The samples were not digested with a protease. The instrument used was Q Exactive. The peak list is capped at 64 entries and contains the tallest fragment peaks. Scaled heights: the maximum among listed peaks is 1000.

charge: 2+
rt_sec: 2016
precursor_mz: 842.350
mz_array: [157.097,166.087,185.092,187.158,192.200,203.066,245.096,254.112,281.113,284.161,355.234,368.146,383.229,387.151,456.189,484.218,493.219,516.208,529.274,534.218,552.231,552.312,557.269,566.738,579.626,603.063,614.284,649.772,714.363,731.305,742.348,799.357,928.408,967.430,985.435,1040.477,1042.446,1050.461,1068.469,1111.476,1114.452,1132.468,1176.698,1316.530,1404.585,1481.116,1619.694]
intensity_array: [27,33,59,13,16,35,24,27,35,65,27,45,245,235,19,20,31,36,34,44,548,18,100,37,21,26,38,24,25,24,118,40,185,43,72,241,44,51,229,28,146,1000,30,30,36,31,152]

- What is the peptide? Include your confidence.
  EDRGVGQGEGM(ox)PSSDF
Conf.: very strong, 99%

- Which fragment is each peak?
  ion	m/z
y1	166.087
y2	281.113
y3	368.146
y5	552.231
b5	557.269
b6	614.284
b7	742.348
b9	928.408
b10	985.435
b10(2+)	493.219
b11	1132.468
b11(2+)	566.738
y5-18	534.218
b9-17(2+)	456.189
b10-18	967.430
b10-18(2+)	484.218
b11-64	1068.469
b11-18	1114.452
b13-18(2+)	649.772
a5	529.274
int. GV	157.097
int. PS	185.092
int. SD	203.066
int. M(ox)P	245.096
int. PSSD	387.151

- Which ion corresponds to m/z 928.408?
  m/z 928.408 is labelled b9, which refers to the first 9 residues (EDRGVGQGE), charge 1+.

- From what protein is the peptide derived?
  Free fatty acid receptor 2 (FFAR2, O15552), residues 312 to 327.

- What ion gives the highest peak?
  The ion observed at m/z 1132.468 is b11. It represents the first 11 residues (EDRGVGQGEGM), charge 1+.